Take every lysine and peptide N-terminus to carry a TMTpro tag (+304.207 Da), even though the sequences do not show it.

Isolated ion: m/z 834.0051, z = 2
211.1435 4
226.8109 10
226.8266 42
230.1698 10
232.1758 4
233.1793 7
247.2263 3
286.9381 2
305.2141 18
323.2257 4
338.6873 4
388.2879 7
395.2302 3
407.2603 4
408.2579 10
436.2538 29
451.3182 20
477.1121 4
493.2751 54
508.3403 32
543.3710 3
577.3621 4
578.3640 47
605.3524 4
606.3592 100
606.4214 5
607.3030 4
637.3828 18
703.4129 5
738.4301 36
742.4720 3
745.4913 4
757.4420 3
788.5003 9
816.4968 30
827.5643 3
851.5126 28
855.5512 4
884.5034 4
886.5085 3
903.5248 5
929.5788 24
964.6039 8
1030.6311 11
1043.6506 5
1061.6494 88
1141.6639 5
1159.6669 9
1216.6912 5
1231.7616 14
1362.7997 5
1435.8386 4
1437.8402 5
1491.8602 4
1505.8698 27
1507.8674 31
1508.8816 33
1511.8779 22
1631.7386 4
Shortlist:
#1 MGLPILTEGK	65%
#2 MGLPLLTEGK	35%
Measured neutral mass: 1665.996 Da
Annotation, assuming the first:
211.1435  int. LP
305.2141  tag ion
408.2579  a1
436.2538  b1
451.3182  y1
493.2751  b2
508.3403  y2
578.3640  a3
606.3592  b3
637.3828  y3
703.4129  b4
738.4301  y4
788.5003  a5
816.4968  b5
851.5126  y5
929.5788  b6
964.6039  y6
1030.6311  b7
1061.6494  y7
1141.6639  b8-H2O
1159.6669  b8
1216.6912  b9
1231.7616  y9

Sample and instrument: Digest: trypsin. Analysis was carried out on Orbitrap Fusion Lumos.